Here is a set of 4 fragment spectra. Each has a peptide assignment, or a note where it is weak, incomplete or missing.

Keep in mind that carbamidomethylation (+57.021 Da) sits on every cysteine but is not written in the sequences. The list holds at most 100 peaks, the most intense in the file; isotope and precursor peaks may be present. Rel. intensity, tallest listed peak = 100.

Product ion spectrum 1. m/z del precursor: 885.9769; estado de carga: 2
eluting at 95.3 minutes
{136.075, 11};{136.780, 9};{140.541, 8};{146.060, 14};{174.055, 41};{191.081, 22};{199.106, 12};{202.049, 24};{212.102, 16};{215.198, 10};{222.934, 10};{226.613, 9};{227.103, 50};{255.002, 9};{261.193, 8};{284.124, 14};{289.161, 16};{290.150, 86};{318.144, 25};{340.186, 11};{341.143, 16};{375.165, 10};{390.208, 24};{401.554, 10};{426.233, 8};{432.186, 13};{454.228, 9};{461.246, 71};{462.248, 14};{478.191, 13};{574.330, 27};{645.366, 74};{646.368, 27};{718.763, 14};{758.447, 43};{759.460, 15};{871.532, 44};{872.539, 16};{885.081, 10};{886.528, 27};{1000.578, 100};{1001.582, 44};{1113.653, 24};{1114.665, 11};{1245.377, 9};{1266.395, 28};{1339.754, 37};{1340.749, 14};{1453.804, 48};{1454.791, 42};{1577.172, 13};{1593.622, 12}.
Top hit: W[Dioxidation]VGGPEIELIAIATGGR
Chance of being right: 0.90
Calculated monoisotopic mass: 1769.9312 Da | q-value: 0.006 | Order not fixed by the main ion series: W1-V2, P5-E6, G15-R17
Explained peaks: y(3) at 289.16 | y(4) at 390.21 | y(5) at 461.25 | y(6) at 574.33 | y(7) at 645.37 | y(8) at 758.45 | y(9) at 871.53 | y(10) at 1000.58 | y(11) at 1113.65 | y(13) at 1339.75 | y(15) at 1453.80 | b(2) at 318.14 | b(3) at 375.17 | b(4) at 432.19 | a(1) at 191.08 | a(2) at 290.15 | internal PE-CO at 199.11 | internal GGP at 212.10 | internal PE at 227.10 | internal GPE at 284.12 | internal PEI at 340.19 | internal GGPE at 341.14 | y(5) M+1 at 462.25 | y(7) M+1 at 646.37 | y(9) M+1 at 872.54 | y(10) M+1 at 1001.58 | y(11) M+1 at 1114.67 | y(13) M+1 at 1340.75

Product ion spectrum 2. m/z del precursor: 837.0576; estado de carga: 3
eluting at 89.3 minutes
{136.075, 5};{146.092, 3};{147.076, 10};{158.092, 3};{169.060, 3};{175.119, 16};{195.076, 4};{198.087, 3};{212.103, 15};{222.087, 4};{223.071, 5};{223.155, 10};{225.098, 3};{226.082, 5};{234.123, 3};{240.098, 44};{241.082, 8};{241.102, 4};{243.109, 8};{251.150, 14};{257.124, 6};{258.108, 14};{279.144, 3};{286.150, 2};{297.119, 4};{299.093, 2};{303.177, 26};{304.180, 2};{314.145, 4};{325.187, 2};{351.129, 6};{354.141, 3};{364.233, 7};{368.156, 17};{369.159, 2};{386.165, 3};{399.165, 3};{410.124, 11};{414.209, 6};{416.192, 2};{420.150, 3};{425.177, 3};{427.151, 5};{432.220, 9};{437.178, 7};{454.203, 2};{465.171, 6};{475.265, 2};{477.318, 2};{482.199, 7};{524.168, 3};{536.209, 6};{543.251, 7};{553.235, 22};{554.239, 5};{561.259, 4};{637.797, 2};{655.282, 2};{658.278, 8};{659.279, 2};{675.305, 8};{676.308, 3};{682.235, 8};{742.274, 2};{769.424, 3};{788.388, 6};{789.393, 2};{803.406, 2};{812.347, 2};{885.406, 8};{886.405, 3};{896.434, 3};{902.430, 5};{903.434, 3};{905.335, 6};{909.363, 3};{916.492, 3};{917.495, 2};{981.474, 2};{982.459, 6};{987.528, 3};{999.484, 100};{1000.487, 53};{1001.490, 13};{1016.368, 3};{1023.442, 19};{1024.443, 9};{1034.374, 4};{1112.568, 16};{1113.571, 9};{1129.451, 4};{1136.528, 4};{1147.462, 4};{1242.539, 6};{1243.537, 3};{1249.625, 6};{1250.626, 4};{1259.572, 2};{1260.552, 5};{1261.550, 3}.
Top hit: unidentified

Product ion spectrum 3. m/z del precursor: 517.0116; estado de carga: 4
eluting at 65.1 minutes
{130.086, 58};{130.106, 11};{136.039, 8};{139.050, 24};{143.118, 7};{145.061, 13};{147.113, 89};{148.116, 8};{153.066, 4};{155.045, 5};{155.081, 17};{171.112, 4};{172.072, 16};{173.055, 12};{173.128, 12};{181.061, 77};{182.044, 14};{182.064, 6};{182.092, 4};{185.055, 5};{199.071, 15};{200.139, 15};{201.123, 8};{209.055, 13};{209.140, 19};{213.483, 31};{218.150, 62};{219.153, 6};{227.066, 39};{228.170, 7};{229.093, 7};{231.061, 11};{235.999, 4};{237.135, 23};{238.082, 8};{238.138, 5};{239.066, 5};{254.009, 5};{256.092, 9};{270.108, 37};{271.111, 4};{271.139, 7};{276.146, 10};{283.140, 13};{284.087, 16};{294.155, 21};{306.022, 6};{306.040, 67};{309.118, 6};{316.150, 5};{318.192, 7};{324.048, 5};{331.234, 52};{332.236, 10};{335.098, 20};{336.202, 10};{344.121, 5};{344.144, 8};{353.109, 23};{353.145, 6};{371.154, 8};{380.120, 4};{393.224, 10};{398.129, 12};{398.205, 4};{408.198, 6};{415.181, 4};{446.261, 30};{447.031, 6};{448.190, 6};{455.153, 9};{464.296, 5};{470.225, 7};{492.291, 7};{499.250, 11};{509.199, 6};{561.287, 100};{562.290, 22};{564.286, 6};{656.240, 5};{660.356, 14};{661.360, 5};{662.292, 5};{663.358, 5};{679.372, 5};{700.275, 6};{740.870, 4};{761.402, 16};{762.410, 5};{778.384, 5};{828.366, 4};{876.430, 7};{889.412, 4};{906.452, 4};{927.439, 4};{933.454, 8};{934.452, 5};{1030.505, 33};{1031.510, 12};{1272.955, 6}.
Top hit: EDGNGVHVVKPGDTVN[Deamidated]DIAK
Chance of being right: 0.99
Calculated monoisotopic mass: 2064.0124 Da | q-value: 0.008 | Order not fixed by the main ion series: E1-K10
Explained peaks: y(1) at 147.11 | y(2) at 218.15 | y(3) at 331.23 | y(4) at 446.26 | y(5) at 561.29 | y(6) at 660.36 | y(7) at 761.40 | y(8) at 876.43 | y(9) at 933.45 | y(10) at 1030.51 | y(1)-NH3 at 130.09 | y(2)-H2O at 200.14 | y(2)-NH3 at 201.12 | b(2)-H2O at 227.07 | b(3)-H2O at 284.09 | b(4)-H2O at 398.13 | b(5)-H2O at 455.15 | b(9)-H2O at 889.41 | internal GNG at 229.09 | internal PGD at 270.11 | internal NGV at 271.14 | internal GVH at 294.16 | internal DTV at 316.15 | internal VHV at 336.20 | internal DGNG at 344.12 | internal N[Deamidated]DI at 344.14 | internal PGDT at 371.15 | internal GVHV at 393.22 | internal KPGD at 398.21 | internal NGVH at 408.20 | internal N[Deamidated]DIA at 415.18 | internal HVVK at 464.30 | internal PGDTV at 470.23 | y(1) M+1 at 148.12 | y(2) M+1 at 219.15 | internal PGD M+1 at 271.11 | y(3) M+1 at 332.24 | y(5) M+1 at 562.29 | y(6) M+1 at 661.36 | y(7) M+1 at 762.41 | y(9) M+1 at 934.45 | y(10) M+1 at 1031.51

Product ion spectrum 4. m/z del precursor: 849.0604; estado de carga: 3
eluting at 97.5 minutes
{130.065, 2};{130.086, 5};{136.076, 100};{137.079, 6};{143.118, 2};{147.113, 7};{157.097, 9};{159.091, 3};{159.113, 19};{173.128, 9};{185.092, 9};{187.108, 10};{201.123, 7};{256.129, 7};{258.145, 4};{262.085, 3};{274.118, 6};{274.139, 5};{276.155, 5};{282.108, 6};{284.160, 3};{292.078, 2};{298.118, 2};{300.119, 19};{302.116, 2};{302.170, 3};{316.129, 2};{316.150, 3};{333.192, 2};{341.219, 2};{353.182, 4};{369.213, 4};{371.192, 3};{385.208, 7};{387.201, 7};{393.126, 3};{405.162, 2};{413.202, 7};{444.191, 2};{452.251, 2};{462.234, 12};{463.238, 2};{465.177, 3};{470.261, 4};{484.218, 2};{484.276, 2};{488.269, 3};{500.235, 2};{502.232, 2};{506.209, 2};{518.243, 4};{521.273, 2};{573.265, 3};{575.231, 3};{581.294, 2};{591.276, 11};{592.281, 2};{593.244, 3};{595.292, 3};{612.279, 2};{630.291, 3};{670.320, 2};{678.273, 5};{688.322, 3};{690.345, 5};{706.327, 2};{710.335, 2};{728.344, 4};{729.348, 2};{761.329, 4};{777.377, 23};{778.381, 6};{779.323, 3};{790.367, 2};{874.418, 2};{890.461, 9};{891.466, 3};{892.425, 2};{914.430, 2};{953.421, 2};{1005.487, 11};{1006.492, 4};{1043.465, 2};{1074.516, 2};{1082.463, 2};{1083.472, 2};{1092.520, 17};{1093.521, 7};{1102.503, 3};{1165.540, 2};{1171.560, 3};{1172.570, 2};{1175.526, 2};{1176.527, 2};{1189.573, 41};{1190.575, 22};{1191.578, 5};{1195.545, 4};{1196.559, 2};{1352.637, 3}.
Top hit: SVSLTCMIN[Ammonia-loss]GFYPSDISVEWEK
Chance of being right: 0.70
Explained peaks: y(1) at 147.11 | y(2) at 276.16 | y(3) at 462.23 | y(4) at 591.28 | y(5) at 690.35 | y(6) at 777.38 | y(7) at 890.46 | y(8) at 1005.49 | y(9) at 1092.52 | y(10) at 1189.57 | y(10)++ at 595.29 | y(11) at 1352.64 | b(2) at 187.11 | b(3) at 274.14 | b(5) at 488.27 | b(8) at 892.43 | y(1)-NH3 at 130.09 | y(2)-H2O at 258.15 | y(4)-H2O at 573.27 | y(9)-H2O at 1074.52 | y(10)-H2O at 1171.56 | b(3)-H2O at 256.13 | b(4)-H2O at 369.21 | b(5)-H2O at 470.26 | b(6)-H2O at 630.29 | b(7)-H2O at 761.33 | b(8)-H2O at 874.42 | b(11)-H2O at 1175.53 | a(2) at 159.11 | internal PS-CO at 157.10 | internal SL-CO at 173.13 | internal PS at 185.09 | internal SL at 201.12 | internal TC at 262.09 | internal PSD-H2O at 282.11 | internal SLT-H2O at 284.16 | internal CM at 292.08 | internal EW-H2O at 298.12 | internal PSD at 300.12 | internal N[Ammonia-loss]GF at 302.12 | internal SLT at 302.17 | internal EW at 316.13 | internal SDI at 316.15 | internal TCM at 393.13 | internal CMI at 405.16 | internal PSDI at 413.20 | internal N[Ammonia-loss]GFY at 465.18 | internal PSDIS at 500.24 | internal SVEW at 502.23 | internal LTCM at 506.21 | imm. Y at 136.08 | imm. W at 159.09 | imm. Y M+1 at 137.08 | y(3) M+1 at 463.24 | y(4) M+1 at 592.28 | y(6) M+1 at 778.38 | y(7) M+1 at 891.47 | y(8) M+1 at 1006.49 | y(9) M+1 at 1093.52 | y(10)-H2O M+1 at 1172.57 | b(11)-H2O M+1 at 1176.53 | y(10) M+1 at 1190.58 | y(10) M+2 at 1191.58

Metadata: Material from Homo sapiens was analysed. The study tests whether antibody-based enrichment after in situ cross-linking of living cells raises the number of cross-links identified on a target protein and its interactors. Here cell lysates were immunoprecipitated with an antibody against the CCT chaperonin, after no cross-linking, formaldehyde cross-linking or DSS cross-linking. Protein cleavage by trypsin. Instrument used: Q Exactive HF. Fragmentation used: HCD.